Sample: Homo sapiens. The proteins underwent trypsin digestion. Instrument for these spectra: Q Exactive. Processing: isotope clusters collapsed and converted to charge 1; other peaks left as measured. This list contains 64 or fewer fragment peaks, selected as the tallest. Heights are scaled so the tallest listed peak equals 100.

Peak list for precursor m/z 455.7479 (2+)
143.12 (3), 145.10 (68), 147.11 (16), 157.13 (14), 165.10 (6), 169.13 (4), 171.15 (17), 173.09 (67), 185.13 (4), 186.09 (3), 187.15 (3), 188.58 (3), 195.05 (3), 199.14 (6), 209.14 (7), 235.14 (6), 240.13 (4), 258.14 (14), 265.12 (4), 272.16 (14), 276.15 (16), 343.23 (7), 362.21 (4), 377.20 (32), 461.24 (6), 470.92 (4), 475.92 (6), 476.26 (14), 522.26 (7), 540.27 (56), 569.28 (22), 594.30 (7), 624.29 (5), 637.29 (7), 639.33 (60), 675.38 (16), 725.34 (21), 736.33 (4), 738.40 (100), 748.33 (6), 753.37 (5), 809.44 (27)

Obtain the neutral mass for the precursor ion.
The neutral mass is 909.481 Da, from (m/z − 1.00728) × 2.

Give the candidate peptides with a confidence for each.
TAVVYTEK
Confidence in the match: 99%

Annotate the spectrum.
{"a2": 145.10, "y1": 147.11, "internal VV-CO": 171.15, "b2": 173.09, "internal VV": 199.14, "y2-H2O": 258.14, "internal YT": 265.12, "b3": 272.16, "y2": 276.15, "internal VVY": 362.21, "y3": 377.20, "y4-H2O": 522.26, "y4": 540.27, "y5": 639.33, "y6": 738.40, "y7": 809.44}

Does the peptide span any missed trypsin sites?
Missed cleavages: none.